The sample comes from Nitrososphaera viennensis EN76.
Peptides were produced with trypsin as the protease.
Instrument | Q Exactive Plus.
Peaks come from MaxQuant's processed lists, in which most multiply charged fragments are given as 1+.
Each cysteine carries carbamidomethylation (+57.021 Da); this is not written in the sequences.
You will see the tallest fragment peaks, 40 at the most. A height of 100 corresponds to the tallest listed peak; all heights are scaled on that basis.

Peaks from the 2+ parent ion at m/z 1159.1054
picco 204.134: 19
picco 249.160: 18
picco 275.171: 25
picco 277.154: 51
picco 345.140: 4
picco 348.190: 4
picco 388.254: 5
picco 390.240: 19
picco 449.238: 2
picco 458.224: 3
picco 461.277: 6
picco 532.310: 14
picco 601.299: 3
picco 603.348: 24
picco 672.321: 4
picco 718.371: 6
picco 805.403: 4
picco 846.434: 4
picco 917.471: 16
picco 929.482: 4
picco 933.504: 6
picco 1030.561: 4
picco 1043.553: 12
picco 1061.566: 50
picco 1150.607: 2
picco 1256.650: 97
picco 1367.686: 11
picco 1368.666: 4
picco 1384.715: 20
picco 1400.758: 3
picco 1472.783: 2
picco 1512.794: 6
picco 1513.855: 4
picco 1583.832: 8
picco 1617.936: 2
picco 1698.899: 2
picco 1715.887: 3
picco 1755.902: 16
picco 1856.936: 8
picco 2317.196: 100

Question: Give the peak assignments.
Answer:
y2	204.134
a2	249.160
y3	275.171
b2	277.154
internal ATGD	345.140
internal YIA	348.190
y4	388.254
b3	390.240
internal YIAT	449.238
b4	461.277
y6	532.310
y7	603.348
y8	718.371
b8	805.403
y9	846.434
y10	917.471
b9	933.504
y11	1030.561
b10-H2O	1043.553
b10	1061.566
prec-NH3++	1150.607
y13	1256.650
y14-NH3	1367.686
y14	1384.715
b13	1400.758
y15	1512.794
y16	1583.832
y17	1698.899
y18	1755.902
y19	1856.936
prec	2317.196

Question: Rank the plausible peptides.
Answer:
* LYIATGDAKQPELAQDAGSLAGK (confidence 0.99)

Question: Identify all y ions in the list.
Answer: y2, y3, y4, y6, y7, y8, y9, y10, y11, y13, y14, y15, y16, y17, y18 and y19.

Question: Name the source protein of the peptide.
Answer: Putative PQQ dependent glucose 1-dehydrogenase (NVIE_023630, A0A060HMB7), residues 181 to 203.

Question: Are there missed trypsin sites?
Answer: Yes, 1; the enzyme did not cut after K9.